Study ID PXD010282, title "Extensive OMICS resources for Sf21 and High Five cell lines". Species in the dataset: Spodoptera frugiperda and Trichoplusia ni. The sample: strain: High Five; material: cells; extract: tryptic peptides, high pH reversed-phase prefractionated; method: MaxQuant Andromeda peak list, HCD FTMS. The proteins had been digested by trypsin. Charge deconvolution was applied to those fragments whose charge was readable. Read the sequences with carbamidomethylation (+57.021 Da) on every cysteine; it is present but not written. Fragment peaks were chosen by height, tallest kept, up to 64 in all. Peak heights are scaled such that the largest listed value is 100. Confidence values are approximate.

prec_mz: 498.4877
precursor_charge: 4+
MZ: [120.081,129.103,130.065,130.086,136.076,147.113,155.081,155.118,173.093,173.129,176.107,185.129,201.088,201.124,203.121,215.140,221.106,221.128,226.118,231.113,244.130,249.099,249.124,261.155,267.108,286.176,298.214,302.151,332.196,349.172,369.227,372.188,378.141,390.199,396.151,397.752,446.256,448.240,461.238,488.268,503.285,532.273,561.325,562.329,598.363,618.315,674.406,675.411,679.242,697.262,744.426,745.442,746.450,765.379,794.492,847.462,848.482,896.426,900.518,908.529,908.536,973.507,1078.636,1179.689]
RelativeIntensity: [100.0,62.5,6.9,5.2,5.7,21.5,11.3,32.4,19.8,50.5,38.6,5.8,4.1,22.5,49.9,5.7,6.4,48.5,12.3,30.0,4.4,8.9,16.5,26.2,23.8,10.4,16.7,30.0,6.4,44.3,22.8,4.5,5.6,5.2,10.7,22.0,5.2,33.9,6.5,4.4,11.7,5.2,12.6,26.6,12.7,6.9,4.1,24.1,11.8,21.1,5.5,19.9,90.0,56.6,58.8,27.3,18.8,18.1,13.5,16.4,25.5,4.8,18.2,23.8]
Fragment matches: 147.113 y1 +K; 261.155 y2 +N; 332.196 y3 +A; 461.238 y4 +E; 532.273 y5 +A; 488.268 y9^2+; 267.108 b2 +EH; 396.151 b3 +E; 697.262 b5 +WD; 129.103 y1-H2O; 130.086 y1-NH3; 244.130 y2-NH3; 249.099 b2-H2O; 378.141 b3-H2O; 679.242 b5-H2O; 120.081 immonium F; 136.076 immonium Y
Sequences that fit:
* EHEWDVGYKPAFAEANK (0.99)
Molecular formula: C91H127N23O28
Precursor error: -0.2 ppm
Explained intensity: 24%
Measured neutral mass: 1989.922 Da
Residues the ladder does not order: E1-H2, W4-D5, V6-Y8, K9-F12